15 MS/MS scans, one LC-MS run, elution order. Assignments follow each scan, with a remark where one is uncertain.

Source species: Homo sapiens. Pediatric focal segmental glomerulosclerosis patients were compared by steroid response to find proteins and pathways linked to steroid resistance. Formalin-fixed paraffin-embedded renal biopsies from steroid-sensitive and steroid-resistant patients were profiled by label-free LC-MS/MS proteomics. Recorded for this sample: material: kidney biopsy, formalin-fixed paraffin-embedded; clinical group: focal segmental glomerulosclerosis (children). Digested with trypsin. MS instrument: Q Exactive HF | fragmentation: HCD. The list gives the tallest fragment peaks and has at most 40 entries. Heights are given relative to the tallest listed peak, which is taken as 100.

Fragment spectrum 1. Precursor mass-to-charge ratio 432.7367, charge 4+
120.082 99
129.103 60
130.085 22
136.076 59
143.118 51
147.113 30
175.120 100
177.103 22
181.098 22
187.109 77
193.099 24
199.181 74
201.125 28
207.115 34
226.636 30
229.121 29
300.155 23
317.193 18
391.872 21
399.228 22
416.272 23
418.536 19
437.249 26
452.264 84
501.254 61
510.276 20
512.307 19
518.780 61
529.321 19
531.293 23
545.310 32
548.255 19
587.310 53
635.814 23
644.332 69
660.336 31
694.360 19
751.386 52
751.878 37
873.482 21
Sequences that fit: {"LIDVNHYAK(+14.02)DEVAAR": "high, 85%"}
Error: +10.1 ppm
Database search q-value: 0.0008
Source protein: Spectrin alpha chain, non-erythrocytic 1 (SPTAN1, Q13813)
Protein positions: 638-652
Measured neutral mass: 1726.918 Da
Residues the ladder does not order: D3-V4, A8-K9
Fragment assignments:
175.120: y1
317.193: y3
416.272: y4
545.310: y5
660.336: y6
873.482: y8
437.249: y8++
518.780: y9++
587.310: y10++
391.872: y10+++
644.332: y11++
751.386: y13++
501.254: y13+++
635.814: y11-NH3++
199.181: a2
201.125: internal-ID-CO
229.121: internal-ID
300.155: internal-EVA
136.076: immonium Y

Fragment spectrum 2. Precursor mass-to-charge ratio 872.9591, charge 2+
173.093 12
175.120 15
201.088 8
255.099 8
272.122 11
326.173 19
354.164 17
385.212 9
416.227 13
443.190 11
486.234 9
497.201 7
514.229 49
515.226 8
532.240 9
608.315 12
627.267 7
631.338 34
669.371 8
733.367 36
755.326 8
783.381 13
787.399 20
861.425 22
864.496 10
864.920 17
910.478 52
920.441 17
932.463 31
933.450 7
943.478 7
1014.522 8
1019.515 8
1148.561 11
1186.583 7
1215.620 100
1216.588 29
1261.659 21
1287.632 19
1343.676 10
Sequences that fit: {"VLGDVIEVHGK(+27.99)HEER": "very low, 35%"}
Measured neutral mass: 1743.904 Da
Fragment assignments:
175.120: y1
783.381: y6
920.441: y7
1019.515: y8
1148.561: y9
385.212: b4
1343.676: y11-NH3

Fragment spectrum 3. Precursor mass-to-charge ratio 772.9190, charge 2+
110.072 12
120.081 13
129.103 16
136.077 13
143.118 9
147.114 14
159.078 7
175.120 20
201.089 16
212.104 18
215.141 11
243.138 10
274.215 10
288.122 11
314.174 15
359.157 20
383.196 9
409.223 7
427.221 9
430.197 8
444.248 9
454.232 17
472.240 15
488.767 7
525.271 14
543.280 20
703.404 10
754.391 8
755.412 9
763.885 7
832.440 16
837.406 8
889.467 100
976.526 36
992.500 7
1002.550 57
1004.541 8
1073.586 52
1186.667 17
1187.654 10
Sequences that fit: {"ASAELALGENSE(+14.02)VLK": "low, 55%", "ASAELALGENSEVLK(+14.02)": "very low, 10%"}
Too few site-determining ions to place the modification firmly.
Measured neutral mass: 1543.823 Da
Fragment assignments (best match):
147.114: y1
703.404: y6
832.440: y7
889.467: y8
1002.550: y9
1073.586: y10
1186.667: y11
159.078: b2
359.157: b4
472.240: b5
543.280: b6
129.103: y1-H2O
212.104: b3-H2O
454.232: b5-H2O
525.271: b6-H2O
444.248: a5
201.089: internal-AE
288.122: internal-SAE
314.174: internal-AEL

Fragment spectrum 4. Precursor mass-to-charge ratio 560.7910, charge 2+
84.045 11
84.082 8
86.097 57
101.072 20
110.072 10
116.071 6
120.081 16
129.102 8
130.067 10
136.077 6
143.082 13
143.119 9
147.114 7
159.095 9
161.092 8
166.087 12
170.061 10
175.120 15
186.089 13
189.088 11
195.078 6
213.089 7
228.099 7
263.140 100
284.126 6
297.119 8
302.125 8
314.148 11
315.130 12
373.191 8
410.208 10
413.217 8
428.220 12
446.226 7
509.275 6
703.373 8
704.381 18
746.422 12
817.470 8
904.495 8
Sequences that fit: {"STGSIVGQQPF": "moderate, 80%"}
Measured neutral mass: 1119.567 Da
Fragment assignments:
166.087: y1
263.140: y2
189.088: b2
446.226: b5
228.099: b3-H2O
315.130: b4-H2O
428.220: b5-H2O
161.092: a2
186.089: internal-GQ
314.148: internal-GQQ
413.217: internal-VGQQ
84.045: immonium Q-NH3
86.097: immonium L/I
101.072: immonium Q
120.081: immonium F

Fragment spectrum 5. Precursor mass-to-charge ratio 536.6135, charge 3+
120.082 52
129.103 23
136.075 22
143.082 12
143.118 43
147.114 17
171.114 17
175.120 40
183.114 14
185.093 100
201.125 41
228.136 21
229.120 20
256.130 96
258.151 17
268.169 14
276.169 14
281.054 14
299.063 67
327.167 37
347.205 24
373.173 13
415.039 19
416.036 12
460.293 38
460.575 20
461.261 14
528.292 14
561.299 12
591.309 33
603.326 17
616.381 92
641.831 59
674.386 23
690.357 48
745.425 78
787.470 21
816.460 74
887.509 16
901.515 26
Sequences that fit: {"LDPTGTFEK(+14.02)EMIGR": "very low, 20%", "LDPTGTFE(+14.02)KEMIGR": "very low, 5%", "LDPTGTFEKE(+14.02)MIGR": "very low, 5%"}
Too few site-determining ions to place the modification firmly.
Measured neutral mass: 1606.819 Da
Fragment assignments (best match):
175.120: y1
591.309: y10++
641.831: y11++
690.357: y12++
460.575: y12+++
229.120: b2
201.125: a2
256.130: internal-PTG
120.082: immonium F

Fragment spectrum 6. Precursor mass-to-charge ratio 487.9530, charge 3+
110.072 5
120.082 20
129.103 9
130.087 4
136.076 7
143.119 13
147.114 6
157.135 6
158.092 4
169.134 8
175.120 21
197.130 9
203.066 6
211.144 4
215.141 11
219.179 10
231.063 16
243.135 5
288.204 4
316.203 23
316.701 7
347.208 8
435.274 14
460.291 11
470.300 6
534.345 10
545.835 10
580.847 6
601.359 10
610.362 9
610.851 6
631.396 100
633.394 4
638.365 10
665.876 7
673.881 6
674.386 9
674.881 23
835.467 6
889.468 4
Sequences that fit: {"IEEIK(+14.02)DFLLTAR": "moderate, 80%"}
Measured neutral mass: 1460.837 Da
Fragment assignments:
175.120: y1
347.208: y3
460.291: y4
835.467: y7
545.835: y9++
610.362: y10++
674.881: y11++
243.135: b2
889.468: b7
158.092: y1-NH3
601.359: y10-H2O++
665.876: y11-H2O++
215.141: a2
120.082: immonium F

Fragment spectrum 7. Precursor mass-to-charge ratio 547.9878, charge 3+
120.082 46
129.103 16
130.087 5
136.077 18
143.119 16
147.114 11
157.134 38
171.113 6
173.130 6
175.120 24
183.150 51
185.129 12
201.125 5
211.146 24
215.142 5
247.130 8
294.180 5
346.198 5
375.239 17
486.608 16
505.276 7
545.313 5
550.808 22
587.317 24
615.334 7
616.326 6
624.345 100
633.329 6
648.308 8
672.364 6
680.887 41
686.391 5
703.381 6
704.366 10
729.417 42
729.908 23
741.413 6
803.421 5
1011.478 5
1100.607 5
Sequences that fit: {"AIPLFGNSLK(+14.02)PDSLR": "moderate, 75%"}
Measured neutral mass: 1640.942 Da
Fragment assignments:
175.120: y1
375.239: y3
587.317: y5
1100.607: y10
550.808: y10++
624.345: y11++
680.887: y12++
486.608: y13+++
185.129: b2
615.334: y11-H2O++
157.134: a2
173.130: internal-SL-CO
183.150: internal-IP-CO
201.125: internal-SL
211.146: internal-IP
120.082: immonium F

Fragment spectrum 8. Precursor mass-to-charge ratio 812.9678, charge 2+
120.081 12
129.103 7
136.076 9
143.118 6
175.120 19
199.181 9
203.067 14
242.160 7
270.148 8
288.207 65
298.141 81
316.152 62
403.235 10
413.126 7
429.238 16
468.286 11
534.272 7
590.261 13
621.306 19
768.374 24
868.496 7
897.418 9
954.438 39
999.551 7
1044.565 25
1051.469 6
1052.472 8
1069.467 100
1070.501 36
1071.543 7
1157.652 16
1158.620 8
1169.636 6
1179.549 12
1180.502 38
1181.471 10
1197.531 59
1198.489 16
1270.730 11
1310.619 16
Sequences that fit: {"(+57.02)-SPILLGSLAHQIYR": "very low, 25%"}
Measured neutral mass: 1623.921 Da
Fragment assignments:
175.120: y1
1044.565: y9
1157.652: y10
1270.730: y11
468.286: b4
136.076: immonium Y

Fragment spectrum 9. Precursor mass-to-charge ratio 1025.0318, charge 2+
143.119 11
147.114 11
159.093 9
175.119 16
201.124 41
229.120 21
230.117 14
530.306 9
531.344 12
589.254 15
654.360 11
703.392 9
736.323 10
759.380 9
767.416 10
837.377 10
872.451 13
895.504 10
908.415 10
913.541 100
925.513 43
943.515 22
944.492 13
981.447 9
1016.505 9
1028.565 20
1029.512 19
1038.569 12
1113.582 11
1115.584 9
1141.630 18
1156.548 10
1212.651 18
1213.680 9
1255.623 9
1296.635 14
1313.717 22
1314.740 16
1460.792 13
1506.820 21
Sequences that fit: {"DISSDAFTALDPLGDK(+14.02)EIK": "low, 60%", "DISSDAFTALDPLGDKE(+14.02)IK": "very low, 20%"}
Too few site-determining ions to place the modification firmly.
Source protein: Disabled homolog 2 (DAB2, P98082)
Protein positions: 631-649
Measured neutral mass: 2048.049 Da
Fragment assignments (best match):
147.114: y1
531.344: y4
703.392: y6
913.541: y8
1028.565: y9
1141.630: y10
1313.717: y12
1460.792: y13
229.120: b2
589.254: b6
736.323: b7
837.377: b8
908.415: b9
201.124: a2
1016.505: precursor-NH3++

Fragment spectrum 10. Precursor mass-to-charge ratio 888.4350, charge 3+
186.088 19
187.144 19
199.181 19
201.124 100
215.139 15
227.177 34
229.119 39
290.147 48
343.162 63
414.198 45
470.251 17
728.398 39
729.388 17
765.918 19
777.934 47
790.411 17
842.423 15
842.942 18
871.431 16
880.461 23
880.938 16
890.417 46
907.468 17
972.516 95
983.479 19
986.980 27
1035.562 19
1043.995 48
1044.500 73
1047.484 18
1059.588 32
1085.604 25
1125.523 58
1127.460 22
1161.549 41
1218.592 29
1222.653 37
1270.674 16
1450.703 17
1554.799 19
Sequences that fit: {"DINAYNC(+57.02)EEPTEK(+14.02)LPFPIIDDR": "very low, 30%", "DINAYNC(+57.02)EEPTE(+14.02)KLPFPIIDDR": "very low, 10%"}
Too few site-determining ions to place the modification firmly.
Measured neutral mass: 2662.283 Da
Fragment assignments (best match):
290.147: y2
728.398: y6
972.516: y8
1085.604: y9
777.934: y13++
986.980: y16++
1043.995: y17++
229.119: b2
343.162: b3
414.198: b4
201.124: a2
186.088: internal-NA
199.181: internal-II-CO
227.177: internal-II
1044.500: y17++ 13C

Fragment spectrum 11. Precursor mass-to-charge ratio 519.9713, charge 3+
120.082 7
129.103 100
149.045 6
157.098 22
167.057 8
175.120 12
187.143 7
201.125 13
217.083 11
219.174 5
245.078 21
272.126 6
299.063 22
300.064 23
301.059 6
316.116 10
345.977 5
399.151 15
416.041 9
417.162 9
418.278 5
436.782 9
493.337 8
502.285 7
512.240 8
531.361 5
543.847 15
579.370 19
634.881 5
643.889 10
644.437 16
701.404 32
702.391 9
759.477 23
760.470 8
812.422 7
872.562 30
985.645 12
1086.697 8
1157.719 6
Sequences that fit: {"GVDEATIIDILTK(+14.02)R": "high, 90%"}
Error: +9.4 ppm
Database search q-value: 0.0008
Source protein: Annexin A1 (ANXA1, P04083)
Protein positions: 59-72
Measured neutral mass: 1556.892 Da
Residues the ladder does not order: G1-V2, D9-I10, T12-K13
Fragment assignments:
175.120: y1
418.278: y3
531.361: y4
759.477: y6
872.562: y7
436.782: y7++
985.645: y8
1086.697: y9
543.847: y9++
1157.719: y10
579.370: y10++
643.889: y11++
701.404: y12++
157.098: b2
272.126: b3
634.881: y11-H2O++
129.103: a2
217.083: internal-DE-CO
245.078: internal-DE
316.116: internal-DEA
417.162: internal-DEAT

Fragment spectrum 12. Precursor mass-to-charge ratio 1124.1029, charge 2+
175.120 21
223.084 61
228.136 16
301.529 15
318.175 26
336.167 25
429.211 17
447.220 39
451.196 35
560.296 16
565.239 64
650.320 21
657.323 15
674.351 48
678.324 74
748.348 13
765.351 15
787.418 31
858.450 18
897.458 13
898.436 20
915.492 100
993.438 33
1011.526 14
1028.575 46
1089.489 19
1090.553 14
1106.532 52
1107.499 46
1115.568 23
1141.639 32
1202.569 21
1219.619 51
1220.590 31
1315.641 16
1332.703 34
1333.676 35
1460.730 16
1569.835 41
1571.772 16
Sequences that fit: {"(+27.99)-GHLDNISNNLLIGAINIENGK": "moderate, 80%"}
Measured neutral mass: 2246.191 Da
Fragment assignments:
318.175: y3
447.220: y4
560.296: y5
674.351: y6
787.418: y7
915.492: y9
1028.575: y10
1141.639: y11
1569.835: y15
223.084: b2
336.167: b3
451.196: b4
565.239: b5
678.324: b6
765.351: b7
993.438: b9
1106.532: b10
1219.619: b11
1332.703: b12
1460.730: b14
429.211: y4-H2O
657.323: y6-NH3
1089.489: b10-NH3
1202.569: b11-NH3
1315.641: b12-NH3
1115.568: precursor-NH3++
228.136: internal-NI

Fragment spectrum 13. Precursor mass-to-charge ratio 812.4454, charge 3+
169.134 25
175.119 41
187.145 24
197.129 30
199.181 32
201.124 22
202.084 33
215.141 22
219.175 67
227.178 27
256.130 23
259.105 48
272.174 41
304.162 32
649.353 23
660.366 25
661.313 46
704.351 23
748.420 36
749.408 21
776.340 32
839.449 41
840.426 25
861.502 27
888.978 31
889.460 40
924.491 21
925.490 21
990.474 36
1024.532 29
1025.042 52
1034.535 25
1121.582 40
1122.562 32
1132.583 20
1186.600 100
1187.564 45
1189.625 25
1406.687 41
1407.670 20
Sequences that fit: {"ATTLSNAVSSLASTGLSLTK(+14.02)VDER": "very low, 30%", "ATTLSNAVSSLASTGLSLTKVD(+14.02)ER": "very low, 10%"}
Too few site-determining ions to place the modification firmly.
Measured neutral mass: 2434.314 Da
Fragment assignments (best match):
175.119: y1
304.162: y2
660.366: y5
839.449: y16++
888.978: y17++
924.491: y18++
1025.042: y20++
256.130: b3-H2O
1186.600: b13-NH3
1122.562: b23-NH3++

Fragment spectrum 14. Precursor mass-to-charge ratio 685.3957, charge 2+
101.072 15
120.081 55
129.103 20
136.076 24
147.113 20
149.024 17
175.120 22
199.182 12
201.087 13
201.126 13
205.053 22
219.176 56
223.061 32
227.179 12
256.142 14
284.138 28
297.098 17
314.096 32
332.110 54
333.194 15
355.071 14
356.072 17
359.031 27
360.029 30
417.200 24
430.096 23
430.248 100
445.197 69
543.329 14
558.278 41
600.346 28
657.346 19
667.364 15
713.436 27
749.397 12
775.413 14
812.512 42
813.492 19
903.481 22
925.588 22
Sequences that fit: {"(+27.99)-TSDLIVLGLPWK": "high, 90%"}
Error: +8.4 ppm
Source protein: TAR DNA-binding protein 43 (TARDBP, Q13148)
Protein positions: 103-114
Measured neutral mass: 1368.777 Da
Residues the ladder does not order: T1-D3
Fragment assignments:
147.113: y1
333.194: y2
430.248: y3
543.329: y4
600.346: y5
713.436: y6
812.512: y7
925.588: y8
332.110: b3
445.197: b4
558.278: b5
657.346: b6
129.103: y1-H2O
314.096: b3-H2O
417.200: a4
284.138: internal-PW

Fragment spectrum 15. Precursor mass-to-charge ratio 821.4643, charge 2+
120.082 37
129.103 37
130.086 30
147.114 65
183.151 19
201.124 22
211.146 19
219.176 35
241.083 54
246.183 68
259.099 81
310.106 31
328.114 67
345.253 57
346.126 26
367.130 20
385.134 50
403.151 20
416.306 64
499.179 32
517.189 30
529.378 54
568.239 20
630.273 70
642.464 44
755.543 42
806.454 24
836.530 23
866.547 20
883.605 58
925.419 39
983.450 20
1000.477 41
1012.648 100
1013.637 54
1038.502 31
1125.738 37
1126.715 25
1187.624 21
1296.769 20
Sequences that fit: {"(+27.99)-ETSGNLEQLLLAVVK": "high, 90%"}
Error: +9.5 ppm
Source protein: Annexin A5 (ANXA5, P08758)
Protein positions: 228-242
Measured neutral mass: 1640.914 Da
Residues the ladder does not order: E1-T2, L11-A12
Fragment assignments:
147.114: y1
246.183: y2
345.253: y3
529.378: y5
642.464: y6
755.543: y7
883.605: y8
1012.648: y9
1125.738: y10
1296.769: y12
259.099: b2
346.126: b3
403.151: b4
517.189: b5
630.273: b6
1000.477: b9
129.103: y1-H2O
130.086: y1-NH3
241.083: b2-H2O
328.114: b3-H2O
385.134: b4-H2O
499.179: b5-H2O
983.450: b9-NH3